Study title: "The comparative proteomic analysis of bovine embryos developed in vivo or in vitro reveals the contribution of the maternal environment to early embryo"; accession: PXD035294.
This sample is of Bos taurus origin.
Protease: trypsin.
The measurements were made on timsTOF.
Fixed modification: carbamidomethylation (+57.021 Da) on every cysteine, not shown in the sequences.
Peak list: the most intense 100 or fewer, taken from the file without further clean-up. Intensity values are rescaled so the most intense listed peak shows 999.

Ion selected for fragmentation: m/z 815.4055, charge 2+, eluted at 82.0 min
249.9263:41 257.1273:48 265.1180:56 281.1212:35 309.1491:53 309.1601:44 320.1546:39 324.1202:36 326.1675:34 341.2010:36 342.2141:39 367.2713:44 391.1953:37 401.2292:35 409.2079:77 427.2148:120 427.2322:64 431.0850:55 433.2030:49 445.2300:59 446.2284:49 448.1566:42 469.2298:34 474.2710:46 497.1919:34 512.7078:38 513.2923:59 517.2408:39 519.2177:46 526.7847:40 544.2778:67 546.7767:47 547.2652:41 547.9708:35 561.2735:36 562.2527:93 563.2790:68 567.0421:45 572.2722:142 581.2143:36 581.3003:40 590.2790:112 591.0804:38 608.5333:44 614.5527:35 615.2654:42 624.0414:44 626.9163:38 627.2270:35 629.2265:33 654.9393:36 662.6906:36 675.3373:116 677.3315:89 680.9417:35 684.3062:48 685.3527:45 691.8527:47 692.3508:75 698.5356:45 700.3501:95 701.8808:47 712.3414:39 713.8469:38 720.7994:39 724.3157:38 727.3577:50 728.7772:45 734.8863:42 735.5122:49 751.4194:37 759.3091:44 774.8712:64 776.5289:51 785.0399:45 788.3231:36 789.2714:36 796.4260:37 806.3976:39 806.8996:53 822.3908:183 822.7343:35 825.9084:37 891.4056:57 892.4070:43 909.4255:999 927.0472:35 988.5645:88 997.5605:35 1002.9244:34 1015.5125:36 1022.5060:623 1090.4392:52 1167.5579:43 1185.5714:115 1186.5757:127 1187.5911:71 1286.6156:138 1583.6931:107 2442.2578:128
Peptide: ETLTYLSFLEEER (confident)
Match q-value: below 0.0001
Ion assignments: 265.1180 internal TY | 326.1675 b3-H2O | 427.2148 b4-H2O | 433.2030 y3 | 445.2300 b4 | 562.2527 y4 | 590.2790 b5-H2O | 675.3373 y5 | 691.8527 y11-NH3^2 | 692.3508 y11-NH3^2+i | 700.3501 y11^2 | 806.3976 parent-H2O^2 | 806.8996 parent-NH3^2 | 822.3908 y6 | 891.4056 y7-H2O | 892.4070 y7-H2O+i | 909.4255 y7 | 1022.5060 y8 | 1167.5579 y9-H2O | 1185.5714 y9 | 1186.5757 y9+i | 1286.6156 y10